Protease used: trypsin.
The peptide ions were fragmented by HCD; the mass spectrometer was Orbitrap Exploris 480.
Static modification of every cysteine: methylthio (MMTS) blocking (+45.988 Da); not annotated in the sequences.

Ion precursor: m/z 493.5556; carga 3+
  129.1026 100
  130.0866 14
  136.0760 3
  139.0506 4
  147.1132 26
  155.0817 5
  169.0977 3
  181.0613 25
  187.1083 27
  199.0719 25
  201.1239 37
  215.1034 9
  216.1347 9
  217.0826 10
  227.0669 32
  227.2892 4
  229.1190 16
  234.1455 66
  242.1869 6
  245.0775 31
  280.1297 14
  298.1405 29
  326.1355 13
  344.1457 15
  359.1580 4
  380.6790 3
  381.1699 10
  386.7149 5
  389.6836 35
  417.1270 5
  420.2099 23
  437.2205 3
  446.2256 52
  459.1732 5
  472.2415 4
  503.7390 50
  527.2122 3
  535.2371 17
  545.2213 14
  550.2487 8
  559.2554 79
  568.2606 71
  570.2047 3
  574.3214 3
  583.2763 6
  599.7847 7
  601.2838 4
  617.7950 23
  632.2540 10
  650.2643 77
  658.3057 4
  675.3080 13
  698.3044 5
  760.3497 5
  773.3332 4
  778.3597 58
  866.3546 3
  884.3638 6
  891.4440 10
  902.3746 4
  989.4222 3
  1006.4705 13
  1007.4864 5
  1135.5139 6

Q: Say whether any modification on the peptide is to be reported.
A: No.

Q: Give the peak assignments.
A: 147.11: y1, 234.15: y2, 420.21: y4, 535.24: y5, 650.26: y6, 778.36: y7, 389.68: y7^2+, 891.44: y8, 446.23: y8^2+, 1006.47: y9, 503.74: y9^2+, 1135.51: y10, 568.26: y10^2+, 617.80: y11^2+, 675.31: y12^2+, 245.08: b2, 344.15: b3, 129.10: y1-H2O, 130.09: y1-NH3, 216.13: y2-H2O, 632.25: y6-H2O, 760.35: y7-H2O, 380.68: y7-H2O^2+, 381.17: y7-NH3^2+, 437.22: y8-H2O^2+, 559.26: y10-H2O^2+, 227.07: b2-H2O, 326.14: b3-H2O, 570.20: b5-H2O, 217.08: a2, 187.11: int(DV-CO), 201.12: int(VE-CO), 215.10: int(DV), 229.12: int(VE), 242.19: int(IK), 359.16: int(KDD), 417.13: int(DDGE), 459.17: int(DVED), 472.24: int(DIKD)

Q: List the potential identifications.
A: EDVEDIKDDGESK
Probability correct: 99%